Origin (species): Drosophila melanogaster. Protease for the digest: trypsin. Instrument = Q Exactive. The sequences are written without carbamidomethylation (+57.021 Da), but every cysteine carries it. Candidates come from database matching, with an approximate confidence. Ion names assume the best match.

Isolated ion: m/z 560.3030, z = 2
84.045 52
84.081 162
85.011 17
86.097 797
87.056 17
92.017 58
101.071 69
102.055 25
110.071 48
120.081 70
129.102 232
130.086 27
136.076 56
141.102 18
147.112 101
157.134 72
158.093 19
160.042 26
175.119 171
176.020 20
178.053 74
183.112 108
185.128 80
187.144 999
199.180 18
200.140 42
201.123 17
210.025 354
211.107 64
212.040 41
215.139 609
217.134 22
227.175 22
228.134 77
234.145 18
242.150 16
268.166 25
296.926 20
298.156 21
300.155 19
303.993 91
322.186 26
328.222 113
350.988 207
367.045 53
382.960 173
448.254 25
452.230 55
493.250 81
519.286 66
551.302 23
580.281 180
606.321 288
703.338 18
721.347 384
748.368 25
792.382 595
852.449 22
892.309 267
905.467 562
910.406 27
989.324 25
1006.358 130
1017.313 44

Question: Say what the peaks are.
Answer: 86.097 imm. L/I | 157.134 internal-LA-CO | 158.093 y(1)-NH3 | 175.119 y(1) | 185.128 internal-LA | 187.144 a(2) | 199.180 internal-LL-CO | 215.139 b(2) | 227.175 internal-LL | 300.155 internal-LAD | 328.222 b(3) | 448.254 y(4) | 519.286 y(5) | 551.302 parent-H2O 2+ | 606.321 y(6) | 703.338 y(7)-H2O | 721.347 y(7) | 792.382 y(8) | 905.467 y(9)

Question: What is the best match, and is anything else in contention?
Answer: TLLADSATTAR (prob. 99%)